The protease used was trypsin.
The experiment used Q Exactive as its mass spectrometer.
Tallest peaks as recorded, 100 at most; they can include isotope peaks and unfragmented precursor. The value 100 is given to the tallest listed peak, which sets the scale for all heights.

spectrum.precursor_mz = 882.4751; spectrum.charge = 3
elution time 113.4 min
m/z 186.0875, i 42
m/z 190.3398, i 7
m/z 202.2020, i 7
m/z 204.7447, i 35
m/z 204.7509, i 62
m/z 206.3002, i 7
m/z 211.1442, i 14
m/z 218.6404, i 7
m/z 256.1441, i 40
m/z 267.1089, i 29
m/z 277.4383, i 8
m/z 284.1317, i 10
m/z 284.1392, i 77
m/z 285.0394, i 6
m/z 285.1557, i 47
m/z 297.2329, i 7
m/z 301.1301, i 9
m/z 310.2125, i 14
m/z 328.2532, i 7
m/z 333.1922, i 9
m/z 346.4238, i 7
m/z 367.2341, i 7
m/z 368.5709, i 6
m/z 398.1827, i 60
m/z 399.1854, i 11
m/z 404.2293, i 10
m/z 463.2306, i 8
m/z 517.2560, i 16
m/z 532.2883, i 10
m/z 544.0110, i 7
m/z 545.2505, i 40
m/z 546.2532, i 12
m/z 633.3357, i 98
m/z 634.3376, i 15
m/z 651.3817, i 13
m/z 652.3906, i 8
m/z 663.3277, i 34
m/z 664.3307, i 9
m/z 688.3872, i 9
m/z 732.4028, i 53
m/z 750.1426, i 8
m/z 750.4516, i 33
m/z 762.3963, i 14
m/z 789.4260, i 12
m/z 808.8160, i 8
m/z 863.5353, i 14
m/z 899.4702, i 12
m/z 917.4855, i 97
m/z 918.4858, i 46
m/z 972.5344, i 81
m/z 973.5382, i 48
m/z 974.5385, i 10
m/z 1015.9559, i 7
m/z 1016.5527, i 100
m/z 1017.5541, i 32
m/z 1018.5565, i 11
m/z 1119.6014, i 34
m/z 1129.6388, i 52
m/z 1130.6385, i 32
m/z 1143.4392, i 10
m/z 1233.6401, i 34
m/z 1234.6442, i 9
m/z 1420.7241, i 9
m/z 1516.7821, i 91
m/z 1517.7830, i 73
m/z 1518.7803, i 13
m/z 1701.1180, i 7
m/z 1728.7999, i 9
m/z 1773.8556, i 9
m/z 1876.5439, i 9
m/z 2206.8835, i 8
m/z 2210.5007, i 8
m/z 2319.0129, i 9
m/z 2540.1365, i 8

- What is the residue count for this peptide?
  It has 23 residues.

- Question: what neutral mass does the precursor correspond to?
  The m/z less the proton mass (1.00728), all multiplied by 3, is 2644.403 Da.

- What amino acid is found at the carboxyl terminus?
  It is lysine (K).

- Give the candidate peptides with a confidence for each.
  1. HEPVGIVGQVIPWNFPLVMQAWK (0.99)

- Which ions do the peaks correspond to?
  y(2) (333.1922) | y(3) (404.2293) | y(4) (532.2883) | y(5) (663.3277) | y(6) (762.3963) | y(8) (972.5344) | y(9) (1119.6014) | y(10) (1233.6401) | y(12) (1516.7821) | b(2) (267.1089) | b(4) (463.2306) | b(6) (633.3357) | b(7) (732.4028) | b(8) (789.4260) | b(9) (917.4855) | b(10) (1016.5527) | b(11) (1129.6388) | b(9)-H2O (899.4702) | internal GQ (186.0875) | internal IP (211.1442) | internal PW-CO (256.1441) | internal PW (284.1392) | internal VGQ (285.1557) | internal WN (301.1301) | internal VIP (310.2125) | internal PVGI (367.2341) | internal PWN (398.1827) | internal PWNF (545.2505) | internal PWN+i (399.1854) | internal PWNF+i (546.2532) | b(6)+i (634.3376) | y(5)+i (664.3307) | b(9)+i (918.4858) | y(8)+i (973.5382) | y(8)+2i (974.5385) | b(10)+i (1017.5541) | b(10)+2i (1018.5565) | b(11)+i (1130.6385) | y(10)+i (1234.6442) | y(12)+i (1517.7830) | y(12)+2i (1518.7803)

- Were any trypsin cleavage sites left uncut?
  The peptide contains none.

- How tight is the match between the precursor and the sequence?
  That is an error of +1.8 ppm, since the calculated m/z is 882.4735.